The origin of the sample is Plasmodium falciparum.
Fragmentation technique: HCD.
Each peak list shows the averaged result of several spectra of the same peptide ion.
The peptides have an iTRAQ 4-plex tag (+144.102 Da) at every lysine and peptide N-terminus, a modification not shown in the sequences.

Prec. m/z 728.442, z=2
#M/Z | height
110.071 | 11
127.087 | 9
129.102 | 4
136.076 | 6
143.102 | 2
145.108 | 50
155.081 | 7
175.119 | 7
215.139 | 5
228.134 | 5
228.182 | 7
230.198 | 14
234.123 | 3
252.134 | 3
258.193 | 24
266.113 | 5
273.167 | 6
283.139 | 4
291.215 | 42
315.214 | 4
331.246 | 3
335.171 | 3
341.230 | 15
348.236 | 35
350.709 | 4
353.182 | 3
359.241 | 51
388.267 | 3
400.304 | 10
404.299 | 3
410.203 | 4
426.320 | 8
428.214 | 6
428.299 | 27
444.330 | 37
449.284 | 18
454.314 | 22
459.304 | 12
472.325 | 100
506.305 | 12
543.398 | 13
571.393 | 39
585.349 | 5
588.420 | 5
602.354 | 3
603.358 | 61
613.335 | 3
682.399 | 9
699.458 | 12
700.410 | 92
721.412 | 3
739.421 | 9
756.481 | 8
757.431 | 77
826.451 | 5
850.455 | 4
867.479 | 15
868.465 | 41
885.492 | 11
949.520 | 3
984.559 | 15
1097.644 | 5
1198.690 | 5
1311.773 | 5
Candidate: LTLVQGPPGTGK (99%)
Mods: only the fixed ones | Calculated mass: 1454.8700 Da | Bonds covered: 11 of 11
Peak labels: 127.087 internal-GP-CO, 145.108 whole tag, 155.081 internal-GP, 215.139 internal-TL, 228.134 internal-VQ, 230.198 a1, 252.134 internal-GPP, 258.193 b1, 283.139 internal-QGP, 291.215 y1, 331.246 a2, 341.230 b2-H2O, 348.236 y2, 350.709 y6++, 353.182 internal-PPGT, 359.241 b2, 410.203 internal-PPGTG, 444.330 a3, 449.284 y3, 454.314 b3-H2O, 472.325 b3, 506.305 y4, 543.398 a4, 571.393 b4, 585.349 y5-H2O, 603.358 y5, 699.458 b5, 700.410 y6, 757.431 y7, 867.479 y8-H2O, 868.465 y8-NH3, 885.492 y8, 984.559 y9, 1097.644 y10, 1198.690 y11